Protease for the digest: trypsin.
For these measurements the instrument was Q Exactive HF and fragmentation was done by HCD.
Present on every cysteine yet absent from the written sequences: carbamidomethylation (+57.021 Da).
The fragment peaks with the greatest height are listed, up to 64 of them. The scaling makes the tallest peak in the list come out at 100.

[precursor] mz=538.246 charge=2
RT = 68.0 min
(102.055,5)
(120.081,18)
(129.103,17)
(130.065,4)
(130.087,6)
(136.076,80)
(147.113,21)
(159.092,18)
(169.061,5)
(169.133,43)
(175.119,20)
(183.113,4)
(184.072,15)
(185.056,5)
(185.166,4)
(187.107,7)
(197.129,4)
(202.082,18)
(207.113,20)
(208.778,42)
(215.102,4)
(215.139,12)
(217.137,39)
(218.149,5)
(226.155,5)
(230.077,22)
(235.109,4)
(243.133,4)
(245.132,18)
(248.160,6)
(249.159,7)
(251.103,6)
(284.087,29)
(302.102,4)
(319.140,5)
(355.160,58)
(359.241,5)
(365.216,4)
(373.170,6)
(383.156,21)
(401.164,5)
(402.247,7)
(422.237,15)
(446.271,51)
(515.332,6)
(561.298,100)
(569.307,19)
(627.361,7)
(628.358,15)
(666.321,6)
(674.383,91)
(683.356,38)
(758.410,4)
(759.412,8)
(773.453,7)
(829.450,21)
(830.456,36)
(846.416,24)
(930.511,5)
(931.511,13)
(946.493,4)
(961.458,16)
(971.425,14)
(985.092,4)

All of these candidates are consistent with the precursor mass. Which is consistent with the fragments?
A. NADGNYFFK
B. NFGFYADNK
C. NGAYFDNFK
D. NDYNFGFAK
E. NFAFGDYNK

Which one? D, NDYNFGFAK.

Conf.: 99%
Peak annotations:
m/z 120.081: imm(F)
m/z 129.103: y1-H2O
m/z 130.087: y1-NH3
m/z 136.076: imm(Y)
m/z 147.113: y1
m/z 202.082: a2
m/z 218.149: y2
m/z 230.077: b2
m/z 319.140: int NFG
m/z 365.216: y3
m/z 422.237: y4
m/z 569.307: y5
m/z 666.321: y6-NH3
m/z 683.356: y6
m/z 846.416: y7
m/z 961.458: y8